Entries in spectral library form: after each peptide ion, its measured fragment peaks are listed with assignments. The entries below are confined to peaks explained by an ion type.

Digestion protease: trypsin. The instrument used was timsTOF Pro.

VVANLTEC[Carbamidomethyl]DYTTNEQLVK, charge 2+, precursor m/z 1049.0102
384.223 1 b4
469.313 2 y4-H2O
480.284 2 b5-NH3
487.327 2 y4
497.303 6 b5
580.337 5 b6-H2O
598.352 4 b6
616.366 2 y5
709.390 2 b7-H2O
710.377 1 b7-NH3
727.401 4 b7
831.456 3 y7
870.401 1 b8-NH3
914.426 2 y15^2+
932.501 4 y8
949.934 2 y16^2+
1002.453 1 b9
1165.516 2 b10
1210.597 2 y10
1370.624 2 y11
1499.670 3 y12
1600.701 3 y13
1950.910 2 b17
2097.010 100 p
Match confidence: 99%